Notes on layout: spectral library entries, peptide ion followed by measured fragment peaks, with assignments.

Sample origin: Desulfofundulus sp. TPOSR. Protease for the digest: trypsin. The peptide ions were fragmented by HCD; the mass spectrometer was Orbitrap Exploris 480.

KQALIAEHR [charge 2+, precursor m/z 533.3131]
(101.071, 60) "immonium Q"
(101.108, 69) "a1"
(104.173, 21)
(110.071, 11) "immonium H"
(111.092, 11)
(112.076, 15)
(129.067, 21)
(129.103, 546)
(146.129, 23)
(155.118, 32)
(172.109, 11) "int. QA-CO"
(175.120, 150) "y1"
(195.114, 16)
(197.166, 31)
(200.103, 32) "int. QA"
(205.098, 40)
(212.140, 15) "b4-H2O^2"
(222.125, 85)
(239.151, 118) "b2-H2O"
(240.135, 171) "b2-NH3"
(257.162, 83) "b2"
(276.171, 14)
(310.188, 27) "b3-H2O"
(311.172, 49) "b3-NH3"
(312.179, 262) "y2"
(328.199, 54) "b3"
(330.252, 17)
(405.219, 22)
(413.288, 27) "a4"
(424.257, 22) "b4-NH3"
(441.221, 47) "y3"
(441.285, 40) "b4"
(460.260, 100) "y8-H2O^2"
(460.756, 96) "y8-NH3^2"
(469.267, 47) "y8^2"
(495.233, 15) "y4-NH3"
(503.296, 12)
(507.286, 25)
(507.781, 15)
(512.259, 263) "y4"
(515.795, 71)
(524.310, 29) "precursor-H2O^2"
(524.801, 144) "precursor-NH3^2"
(526.371, 28) "a5"
(537.340, 11) "b5-NH3"
(554.369, 33) "b5"
(555.365, 14)
(608.324, 16) "y5-NH3"
(625.343, 333) "y5"
(635.340, 11)
(721.400, 14) "y6-NH3"
(737.419, 11) "b7-NH3"
(738.429, 302) "y6"
(754.450, 44) "b7"
(792.444, 44) "y7-NH3"
(793.435, 15)
(809.466, 1000) "y7"
(891.519, 27)
(903.480, 14)
(919.518, 33) "y8-H2O"
(920.502, 125) "y8-NH3"
(937.526, 582) "y8"
(947.503, 23)
(948.496, 37)
ID confidence: secure

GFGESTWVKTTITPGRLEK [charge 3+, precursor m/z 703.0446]
(110.072, 93)
(120.081, 361) "immonium F"
(129.103, 569) "y1-H2O"
(136.076, 188)
(147.114, 219) "y1"
(159.078, 92) "int. GE-CO"
(175.120, 182)
(177.103, 894) "a2"
(185.130, 133)
(187.073, 121) "int. GE"
(197.130, 93)
(199.181, 337)
(205.098, 306) "b2"
(214.156, 258)
(227.176, 619)
(234.146, 143)
(242.151, 181)
(245.079, 103)
(262.119, 180) "b3"
(298.217, 105)
(340.263, 239)
(350.212, 196) "y6^2"
(397.285, 99)
(400.740, 131) "y7^2"
(411.301, 112)
(571.322, 99)
(622.381, 118) "y11^2"
(631.349, 123)
(650.319, 147)
(657.370, 100)
(661.857, 152)
(662.349, 145)
(685.385, 123)
(691.713, 93)
(693.854, 350)
(697.367, 126) "precursor-NH3^3"
(699.417, 871) "y6"
(721.356, 270)
(723.319, 125)
(756.438, 93) "y13-NH3^2"
(764.956, 96) "y13^2"
(780.331, 446)
(800.469, 418) "y7"
(815.476, 142) "y14^2"
(820.426, 168)
(858.988, 353) "y15^2"
(895.358, 769)
(913.556, 208) "y8"
(923.505, 142) "y16^2"
(936.943, 177)
(943.024, 115) "y17-H2O^2"
(949.474, 99)
(952.021, 1000) "y17^2"
(994.429, 530)
(1000.519, 135)
(1014.606, 144) "y9"
(1064.495, 242)
(1065.474, 677)
(1099.586, 122)
(1115.652, 292) "y10"
(1163.560, 251)
(1164.584, 103)
(1178.553, 425)
(1243.742, 146) "y11"
ID confidence: secure

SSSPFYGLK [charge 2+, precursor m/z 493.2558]
(101.072, 38)
(102.056, 130)
(110.072, 35)
(120.081, 91) "immonium F"
(129.066, 169)
(129.103, 151) "y1-H2O"
(130.087, 92) "y1-NH3"
(136.076, 162) "immonium Y"
(139.087, 42)
(145.098, 80)
(147.077, 430) "a2"
(147.114, 156) "y1"
(157.062, 287) "b2-H2O"
(157.098, 64) "int. SP-CO"
(173.092, 85)
(175.072, 295) "b2"
(175.121, 45)
(185.093, 58) "int. SP"
(199.073, 50)
(199.182, 62)
(216.099, 38)
(217.136, 81) "int. PF-CO"
(244.094, 282) "b3-H2O"
(245.131, 81) "int. PF"
(251.104, 42)
(260.200, 50) "y2"
(314.149, 103)
(317.220, 194) "y3"
(332.162, 38) "int. SPF"
(361.701, 61)
(362.707, 671) "y6^2"
(368.162, 38) "int. FYG"
(397.218, 255) "y7-H2O^2"
(406.225, 149) "y7^2"
(408.194, 39) "int. PFY"
(462.724, 96)
(463.218, 68)
(465.214, 125) "int. PFYG"
(480.284, 404) "y4"
(483.734, 60)
(507.270, 78)
(516.315, 78)
(550.308, 90)
(578.297, 86) "int. PFYGL"
(596.320, 38)
(606.341, 49)
(627.353, 427) "y5"
(629.402, 77)
(637.341, 56)
(647.320, 38)
(665.336, 40)
(671.448, 44)
(700.437, 93)
(707.391, 120)
(722.390, 66)
(723.404, 45)
(724.406, 1000) "y6"
(724.571, 40)
(760.392, 129)
(793.431, 43) "y7-H2O"
(811.440, 519) "y7"
(813.523, 50)
(822.418, 55)
(898.463, 66) "y8"
ID confidence: secure

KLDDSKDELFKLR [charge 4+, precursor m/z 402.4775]
(104.054, 113)
(110.072, 54)
(115.088, 53)
(119.050, 58)
(120.081, 266) "immonium F"
(123.045, 78)
(129.103, 428)
(136.076, 1000)
(147.046, 47)
(157.134, 39)
(165.055, 495)
(171.078, 144)
(175.073, 37)
(175.120, 100) "y1"
(182.082, 602)
(183.150, 49)
(202.109, 51)
(214.084, 38)
(217.085, 53)
(228.100, 139)
(245.077, 50)
(261.126, 46)
(266.163, 39)
(282.188, 45) "y4^2"
(288.204, 171) "y2"
(297.120, 39)
(349.228, 53)
(366.144, 38)
(368.223, 114)
(373.214, 39)
(373.552, 54)
(375.701, 41)
(379.222, 281) "y9^3"
(381.740, 42)
(394.248, 55) "y6-H2O^2"
(398.222, 103) "precursor-NH3^4"
(398.473, 92) "precursor-NH3^4 M+1"
(416.298, 175) "y3"
(416.748, 54)
(417.248, 84)
(424.744, 70)
(449.246, 53)
(451.768, 37)
(455.216, 116) "b4-NH3"
(455.906, 62) "y11^3"
(460.766, 156) "y7^2"
(462.744, 40)
(463.247, 41)
(465.739, 62)
(472.247, 61) "b4"
(493.941, 47)
(494.271, 56)
(498.281, 126)
(512.782, 51)
(524.815, 54) "y8^2"
(563.372, 149) "y4"
(568.330, 68) "y9^2"
(571.348, 47)
(625.851, 52) "y10^2"
(626.349, 64) "y10^2 M+1"
(683.359, 87) "y11^2"
(736.425, 78)
(920.524, 42) "y7"
(924.482, 45)
ID confidence: secure

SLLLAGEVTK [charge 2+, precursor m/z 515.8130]
(104.053, 44)
(120.081, 21)
(129.067, 17) "int. AG"
(129.103, 77) "y1-H2O"
(130.087, 27) "y1-NH3"
(136.076, 27)
(147.113, 46) "y1"
(157.134, 23) "int. LA-CO"
(173.129, 1000) "a2"
(175.120, 56)
(185.128, 20) "int. LA"
(185.164, 17)
(199.181, 194) "int. LL-CO"
(201.124, 799) "b2"
(203.122, 39)
(227.176, 111) "int. LL"
(229.119, 37) "int. EV"
(230.149, 31) "y2-H2O"
(248.162, 173) "y2"
(254.150, 18)
(258.110, 59) "int. AGE"
(269.187, 56)
(286.140, 31) "int. GEV"
(296.197, 37) "b3-H2O"
(314.209, 302) "b3"
(343.720, 80)
(347.231, 95) "y3"
(357.176, 61) "int. AGEV"
(371.194, 66) "int. LAGE"
(403.232, 20)
(409.284, 19) "b4-H2O"
(442.267, 26)
(450.768, 26)
(458.227, 22)
(470.259, 53)
(470.336, 20)
(476.274, 28) "y4"
(484.268, 23)
(533.295, 317) "y5"
(553.296, 22)
(556.322, 24)
(571.310, 23)
(583.343, 29)
(589.298, 52)
(604.332, 887) "y6"
(656.369, 31)
(684.385, 17)
(691.890, 17)
(692.388, 20)
(702.382, 44)
(717.417, 792) "y7"
(732.373, 18)
(748.424, 29)
(755.474, 16)
(784.431, 58)
(801.450, 46)
(819.447, 18)
(830.500, 639) "y8"
(857.456, 24)
(875.473, 18)
(883.512, 21)
(916.473, 16)
(917.466, 18)
(1048.486, 18)
ID confidence: secure